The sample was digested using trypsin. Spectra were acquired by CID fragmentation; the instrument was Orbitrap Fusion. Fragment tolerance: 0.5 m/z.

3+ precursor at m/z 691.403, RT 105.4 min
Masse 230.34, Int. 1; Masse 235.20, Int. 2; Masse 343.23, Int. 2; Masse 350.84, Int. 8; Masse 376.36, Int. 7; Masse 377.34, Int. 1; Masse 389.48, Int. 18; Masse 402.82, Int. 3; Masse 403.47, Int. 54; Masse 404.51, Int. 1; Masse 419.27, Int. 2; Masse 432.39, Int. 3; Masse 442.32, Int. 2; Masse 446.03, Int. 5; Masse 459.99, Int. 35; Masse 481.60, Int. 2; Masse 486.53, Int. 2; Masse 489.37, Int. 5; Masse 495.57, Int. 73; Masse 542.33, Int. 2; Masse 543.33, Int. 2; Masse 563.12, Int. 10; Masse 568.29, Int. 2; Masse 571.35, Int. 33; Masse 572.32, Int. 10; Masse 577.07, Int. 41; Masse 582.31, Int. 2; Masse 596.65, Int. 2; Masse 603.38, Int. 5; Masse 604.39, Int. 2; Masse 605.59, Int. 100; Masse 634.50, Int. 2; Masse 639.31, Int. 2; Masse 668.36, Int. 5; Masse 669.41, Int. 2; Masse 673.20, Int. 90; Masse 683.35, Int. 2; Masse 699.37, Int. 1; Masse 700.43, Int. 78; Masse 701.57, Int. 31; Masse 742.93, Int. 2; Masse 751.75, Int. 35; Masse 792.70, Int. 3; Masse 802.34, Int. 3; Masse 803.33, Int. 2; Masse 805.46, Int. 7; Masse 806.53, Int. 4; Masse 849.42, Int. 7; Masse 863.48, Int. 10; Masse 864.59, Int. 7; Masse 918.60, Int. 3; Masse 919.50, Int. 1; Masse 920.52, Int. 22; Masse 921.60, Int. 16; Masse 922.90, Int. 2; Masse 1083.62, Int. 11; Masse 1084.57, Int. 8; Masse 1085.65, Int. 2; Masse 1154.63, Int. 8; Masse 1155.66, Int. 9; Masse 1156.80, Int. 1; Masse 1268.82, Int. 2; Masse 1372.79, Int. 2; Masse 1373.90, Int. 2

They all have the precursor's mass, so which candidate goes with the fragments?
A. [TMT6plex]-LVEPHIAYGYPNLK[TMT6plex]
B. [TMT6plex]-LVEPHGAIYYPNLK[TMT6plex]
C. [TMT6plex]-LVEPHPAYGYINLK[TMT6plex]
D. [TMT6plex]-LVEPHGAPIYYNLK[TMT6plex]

A, i.e. [TMT6plex]-LVEPHIAYGYPNLK[TMT6plex]. Matching the b and y ions to the spectrum gives 27 for A, 19 for B, 13 for C and 15 for D.

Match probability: 99%
Peak assignments:
- 343.23: b1
- 350.84: y4^2
- 376.36: y1
- 377.34: y1 13C
- 403.47: b5^2
- 432.39: y5^2
- 442.32: b2
- 459.99: b6^2
- 489.37: y2
- 495.57: b7^2
- 571.35: b3
- 572.32: b3 13C
- 577.07: b8^2
- 603.38: y3
- 604.39: y3 13C
- 605.59: b9^2
- 668.36: b4
- 669.41: b4 13C
- 683.35: y4-NH3
- 700.43: y4
- 701.57: y4 13C
- 751.75: y11^2
- 792.70: b12^2
- 805.46: b5
- 806.53: b5 13C
- 849.42: b13^2
- 863.48: y5
- 864.59: y5 13C
- 918.60: b6
- 919.50: b6 13C
- 920.52: y6
- 921.60: y6 13C
- 1083.62: y7
- 1084.57: y7 13C
- 1154.63: y8